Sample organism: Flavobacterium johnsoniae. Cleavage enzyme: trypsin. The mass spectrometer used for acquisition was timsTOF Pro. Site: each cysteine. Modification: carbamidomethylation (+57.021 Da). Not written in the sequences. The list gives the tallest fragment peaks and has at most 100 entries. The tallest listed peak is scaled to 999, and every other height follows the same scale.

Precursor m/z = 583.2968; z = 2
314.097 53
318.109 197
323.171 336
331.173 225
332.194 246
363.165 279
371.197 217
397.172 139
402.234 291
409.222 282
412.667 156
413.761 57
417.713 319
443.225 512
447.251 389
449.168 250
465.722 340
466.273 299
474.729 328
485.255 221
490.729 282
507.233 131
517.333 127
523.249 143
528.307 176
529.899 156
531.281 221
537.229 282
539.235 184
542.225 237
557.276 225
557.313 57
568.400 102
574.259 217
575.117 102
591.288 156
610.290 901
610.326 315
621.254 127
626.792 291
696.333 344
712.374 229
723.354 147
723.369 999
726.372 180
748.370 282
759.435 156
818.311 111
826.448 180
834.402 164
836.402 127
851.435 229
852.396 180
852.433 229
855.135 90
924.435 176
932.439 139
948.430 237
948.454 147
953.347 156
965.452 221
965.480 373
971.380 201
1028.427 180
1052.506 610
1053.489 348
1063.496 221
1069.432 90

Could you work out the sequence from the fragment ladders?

Precursor (2+) at m/z 583.2968: neutral mass 1164.579 Da.

y ions read from the C-terminal end; the starting point is water plus a proton (19.018):
y? 523.249: +504.231 = a stretch that the mass alone does not identify
y? 610.290: +87.041 = S
y? 723.369: +113.079 = L/I
y? 851.435: +128.066 = Q
y? 965.480: +114.045 = N
y? 1052.506: +87.026 = S
Taking the last y ion from MH+ leaves 113.08 = L/I

Sequence with mass gaps: LSNQLS[504.231]. Leu and Ile weigh the same, so both are written L.

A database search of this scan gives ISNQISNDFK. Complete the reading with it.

- NDFK: calculated 504.233, observed 504.231
Whole peptide: calculated 1164.578 Da, measured 1164.579.

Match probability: 0.99
Interpreted peaks: 723.369 -> y6, 610.290 -> y5, 1052.506 -> y9, 443.225 -> b4, 965.480 -> y8, 474.729 -> y8-NH3 2+, 417.713 -> y7-NH3 2+, 948.430 -> y8-NH3, 851.435 -> y7, 852.433 -> y7 iso1, 834.402 -> y7-NH3, 523.249 -> y4